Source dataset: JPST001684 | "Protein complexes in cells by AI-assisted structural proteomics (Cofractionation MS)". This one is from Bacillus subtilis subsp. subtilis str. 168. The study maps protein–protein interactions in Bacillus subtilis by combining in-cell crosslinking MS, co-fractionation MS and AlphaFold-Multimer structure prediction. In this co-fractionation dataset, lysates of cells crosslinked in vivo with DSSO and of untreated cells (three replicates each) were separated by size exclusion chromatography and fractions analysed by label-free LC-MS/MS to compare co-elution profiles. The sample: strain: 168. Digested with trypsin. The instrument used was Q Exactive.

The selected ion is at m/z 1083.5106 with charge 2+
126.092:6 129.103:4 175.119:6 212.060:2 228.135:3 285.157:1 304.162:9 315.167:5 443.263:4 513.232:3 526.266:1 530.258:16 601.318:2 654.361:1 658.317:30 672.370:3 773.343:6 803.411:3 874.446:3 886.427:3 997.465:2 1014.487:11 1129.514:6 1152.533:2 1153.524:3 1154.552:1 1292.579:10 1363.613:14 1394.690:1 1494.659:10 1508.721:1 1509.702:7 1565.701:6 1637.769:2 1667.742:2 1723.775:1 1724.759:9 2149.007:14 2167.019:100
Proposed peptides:
1. KSGK[Acetyl]GTAMAYDQIDGAPEER (uncertain)
2. [Acetyl]-KSGKGTAMAYDQIDGAPEER (outside chance)
Source protein: Elongation factor Tu (tuf, P33166); Organism: Bacillus subtilis
Ions assigned, taking the likeliest candidate:
mz,ion
126.092,immonium K(ac)-NH3
175.119,y1
228.135,internal-GK[Acetyl]
285.157,internal-GK[Acetyl]G
304.162,y2
315.167,internal-SGK[Acetyl]
443.263,b4
513.232,y4-NH3
530.258,y4
654.361,b7-H2O
658.317,y6
672.370,b7
773.343,y7
803.411,b8
874.446,b9
886.427,y8
997.465,y9-NH3
1014.487,y9
1129.514,y10
1152.533,b11
1292.579,y11
1363.613,y12
1494.659,y13
1508.721,b14
1723.775,y16